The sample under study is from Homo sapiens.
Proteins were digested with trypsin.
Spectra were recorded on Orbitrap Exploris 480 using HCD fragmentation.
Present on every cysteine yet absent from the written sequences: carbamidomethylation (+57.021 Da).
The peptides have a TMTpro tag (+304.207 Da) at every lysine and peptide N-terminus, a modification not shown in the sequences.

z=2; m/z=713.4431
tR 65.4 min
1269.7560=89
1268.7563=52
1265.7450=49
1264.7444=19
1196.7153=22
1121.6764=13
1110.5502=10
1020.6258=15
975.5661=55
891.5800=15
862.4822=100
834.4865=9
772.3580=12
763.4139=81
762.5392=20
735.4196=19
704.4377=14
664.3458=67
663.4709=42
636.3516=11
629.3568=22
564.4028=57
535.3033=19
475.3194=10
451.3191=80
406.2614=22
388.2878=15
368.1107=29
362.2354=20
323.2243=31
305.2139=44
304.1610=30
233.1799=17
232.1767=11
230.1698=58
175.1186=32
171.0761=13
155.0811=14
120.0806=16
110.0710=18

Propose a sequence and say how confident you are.
TEEVVLK (firm)

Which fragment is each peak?
whole tag at 305.2139, b1 at 406.2614, y1 at 451.3191, b2 at 535.3033, y2 at 564.4028, a3 at 636.3516, y3 at 663.4709, b3 at 664.3458, prec-H2O^2 at 704.4377, a4 at 735.4196, y4 at 762.5392, b4 at 763.4139, a5 at 834.4865, b5 at 862.4822, y5 at 891.5800, b6 at 975.5661, y6 at 1020.6258

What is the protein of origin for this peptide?
Collagen alpha-1(XIV) chain (COL14A1, Q05707), residues 666 to 672; the same sequence is also encoded elsewhere (other genes: 1).

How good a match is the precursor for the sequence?
The mass error is -1.4 ppm, as the calculated m/z is 713.4441.